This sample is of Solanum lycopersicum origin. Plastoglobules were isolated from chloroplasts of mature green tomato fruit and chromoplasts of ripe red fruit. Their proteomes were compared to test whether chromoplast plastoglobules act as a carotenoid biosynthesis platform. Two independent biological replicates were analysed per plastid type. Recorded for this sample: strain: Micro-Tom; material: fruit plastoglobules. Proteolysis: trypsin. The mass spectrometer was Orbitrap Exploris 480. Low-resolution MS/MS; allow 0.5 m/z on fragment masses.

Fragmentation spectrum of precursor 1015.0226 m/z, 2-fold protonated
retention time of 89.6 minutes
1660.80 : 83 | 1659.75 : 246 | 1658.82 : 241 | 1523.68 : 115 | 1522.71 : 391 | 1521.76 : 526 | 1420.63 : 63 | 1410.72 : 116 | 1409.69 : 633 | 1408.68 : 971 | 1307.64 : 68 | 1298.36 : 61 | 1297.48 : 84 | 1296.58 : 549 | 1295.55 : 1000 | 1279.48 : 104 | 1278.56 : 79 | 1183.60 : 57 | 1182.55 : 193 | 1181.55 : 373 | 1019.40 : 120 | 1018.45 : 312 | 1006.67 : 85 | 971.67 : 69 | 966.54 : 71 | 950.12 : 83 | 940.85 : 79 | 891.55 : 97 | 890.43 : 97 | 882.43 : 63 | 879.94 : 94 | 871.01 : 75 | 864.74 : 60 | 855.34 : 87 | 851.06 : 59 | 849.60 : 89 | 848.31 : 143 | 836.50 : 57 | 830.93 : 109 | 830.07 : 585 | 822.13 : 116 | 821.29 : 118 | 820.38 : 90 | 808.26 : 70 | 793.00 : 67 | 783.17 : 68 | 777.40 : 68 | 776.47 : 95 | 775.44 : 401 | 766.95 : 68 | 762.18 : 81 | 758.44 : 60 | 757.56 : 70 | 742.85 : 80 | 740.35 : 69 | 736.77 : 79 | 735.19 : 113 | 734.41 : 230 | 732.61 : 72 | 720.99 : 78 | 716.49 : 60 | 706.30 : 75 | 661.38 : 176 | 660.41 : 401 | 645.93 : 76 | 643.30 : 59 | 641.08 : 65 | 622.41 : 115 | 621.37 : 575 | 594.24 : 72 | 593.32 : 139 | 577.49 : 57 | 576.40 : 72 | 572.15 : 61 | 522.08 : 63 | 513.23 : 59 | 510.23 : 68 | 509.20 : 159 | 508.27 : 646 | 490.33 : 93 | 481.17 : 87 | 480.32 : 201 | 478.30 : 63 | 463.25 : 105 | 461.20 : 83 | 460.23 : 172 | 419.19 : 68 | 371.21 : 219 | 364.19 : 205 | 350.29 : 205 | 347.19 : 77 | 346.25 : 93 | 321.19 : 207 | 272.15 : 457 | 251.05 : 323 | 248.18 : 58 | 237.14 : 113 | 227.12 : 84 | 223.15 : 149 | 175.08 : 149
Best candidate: VSPSHILNFQPGEAFMVR
Probability correct: 90%
Next best: n/a
PTMs: none; Theoretical neutral mass: 2028.0251 Da; Precursor mass error: +2.7 ppm; Intensity explained: 51%; Backbone bonds with an ion: 6 of 17; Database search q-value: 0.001
Fragment annotation: 175.08 -> y1, 371.21 -> b4, 480.32 -> a5, 508.27 -> b5, 509.20 -> b5 M+1, 593.32 -> a6, 621.37 -> b6, 622.41 -> b6 M+1, 716.49 -> b7-H2O, 734.41 -> b7, 820.38 -> a8, 830.07 -> y14²⁺, 848.31 -> b8, 1181.55 -> y10, 1182.55 -> y10 M+1, 1278.56 -> y11-NH3, 1295.55 -> y11, 1296.58 -> y11 M+1, 1408.68 -> y12, 1409.69 -> y12 M+1, 1521.76 -> y13, 1522.71 -> y13 M+1, 1658.82 -> y14, 1659.75 -> y14 M+1